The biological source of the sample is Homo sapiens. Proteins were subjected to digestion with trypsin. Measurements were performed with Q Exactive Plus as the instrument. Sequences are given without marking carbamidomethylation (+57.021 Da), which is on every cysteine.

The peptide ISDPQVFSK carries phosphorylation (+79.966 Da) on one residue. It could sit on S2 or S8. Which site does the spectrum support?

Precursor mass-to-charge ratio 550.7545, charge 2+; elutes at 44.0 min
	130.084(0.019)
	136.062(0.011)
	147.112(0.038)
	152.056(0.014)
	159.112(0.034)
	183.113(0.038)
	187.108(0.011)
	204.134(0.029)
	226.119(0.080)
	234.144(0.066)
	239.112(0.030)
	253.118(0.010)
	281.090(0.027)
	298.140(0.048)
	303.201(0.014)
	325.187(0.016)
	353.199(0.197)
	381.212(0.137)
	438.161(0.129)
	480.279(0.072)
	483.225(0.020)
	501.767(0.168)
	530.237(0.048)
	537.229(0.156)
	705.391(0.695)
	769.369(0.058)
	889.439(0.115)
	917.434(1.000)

It sits on S2: IS[Phospho]DPQVFSK. What is seen for y6^2 at 353.199, y3 at 381.212 and y6 at 705.391 fits S2 and does not fit S8.

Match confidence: 0.99
Fragment ions:
| m/z | ion |
|---|---|
| 130.084 | y1-NH3 |
| 147.112 | y1 |
| 183.113 | b2-H3PO4 |
| 226.119 | internal PQ |
| 234.144 | y2 |
| 281.090 | b2 |
| 298.140 | b3-H3PO4 |
| 325.187 | internal PQV |
| 353.199 | y6^2 |
| 381.212 | y3 |
| 480.279 | y4 |
| 501.767 | parent-H3PO4^2 |
| 705.391 | y6 |
| 889.439 | y8-H3PO4 |